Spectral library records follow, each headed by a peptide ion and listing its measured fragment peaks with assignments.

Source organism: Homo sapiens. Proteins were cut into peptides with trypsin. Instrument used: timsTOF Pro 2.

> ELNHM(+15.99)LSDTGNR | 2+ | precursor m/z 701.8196
- 357.176 = 0.01 "b3+"
- 447.227 = 0.05 "y4+"
- 463.421 = 0.02
- 488.725 = 0.01
- 523.744 = 0.01 "y9++"
- 524.223 = 0.02
- 540.251 = 0.02
- 559.698 = 0.02
- 579.741 = 0.01
- 581.260 = 0.01
- 617.776 = 0.01
- 637.796 = 0.02
- 641.267 = 0.01 "b5+"
- 649.281 = 0.05 "y6+"
- 657.243 = 0.01
- 661.320 = 0.04
- 670.825 = 0.02
- 684.309 = 0.02
- 693.316 = 0.05 "prec-NH3++"
- 704.002 = 0.01
- 755.343 = 0.01
- 762.368 = 0.05 "y7+"
- 775.046 = 0.01
- 845.407 = 0.02 "y8-CH4SO+"
- 874.407 = 0.01
- 909.413 = 0.08 "y8+"
- 920.377 = 0.02
- 938.399 = 0.01 "b8-H2O+"
- 956.391 = 0.02
- 982.451 = 0.02
- 1022.376 = 0.02
- 1046.488 = 0.02 "y9+"
- 1160.508 = 0.06 "y10+"
- 1283.536 = 0.03
- 1302.596 = 0.02
- 1320.629 = 0.14
- 1338.630 = 0.29
- 1384.621 = 0.28
- 1387.604 = 0.03
- 1402.634 = 1.00 "prec+"
Certainty: 99%